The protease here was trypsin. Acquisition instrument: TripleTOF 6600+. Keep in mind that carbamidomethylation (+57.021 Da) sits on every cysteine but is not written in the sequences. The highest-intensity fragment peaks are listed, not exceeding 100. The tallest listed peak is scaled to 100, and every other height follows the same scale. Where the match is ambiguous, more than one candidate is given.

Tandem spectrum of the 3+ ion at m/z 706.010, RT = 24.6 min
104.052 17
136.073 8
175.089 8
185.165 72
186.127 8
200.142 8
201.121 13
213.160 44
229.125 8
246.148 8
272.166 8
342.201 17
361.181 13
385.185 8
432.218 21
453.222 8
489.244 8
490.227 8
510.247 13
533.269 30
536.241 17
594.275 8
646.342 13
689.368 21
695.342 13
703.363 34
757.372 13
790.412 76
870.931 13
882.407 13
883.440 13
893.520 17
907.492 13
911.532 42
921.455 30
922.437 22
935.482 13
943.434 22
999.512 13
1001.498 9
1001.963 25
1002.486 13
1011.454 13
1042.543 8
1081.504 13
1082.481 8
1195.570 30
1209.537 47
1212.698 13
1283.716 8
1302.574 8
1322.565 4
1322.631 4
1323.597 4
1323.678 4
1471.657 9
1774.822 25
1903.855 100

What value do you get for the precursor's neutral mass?
2115.008 Da, i.e. (m/z − 1.00728) × 3.

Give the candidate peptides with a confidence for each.
IVEIDSHIGCAMSGLTADAR (99%)

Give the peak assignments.
y18 at 1903.855; y8 at 790.412; a2 at 185.165; y12 at 1209.537; b2 at 213.160; y7 at 703.363; y9 at 921.455; y5 at 533.269; b11 at 1195.570; y19^2+ at 1001.963; y17 at 1774.822; y18-H2O^2+ at 943.434; y4 at 432.218; Imm-M at 104.052; b3 at 342.201; y3 at 361.181; y6 at 646.342; b8 at 907.492; y13 at 1322.631

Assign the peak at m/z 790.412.
It is y8 at m/z 790.412: the last 8 residues (SGLTADAR), charge 1+.

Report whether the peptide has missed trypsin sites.
The peptide contains none.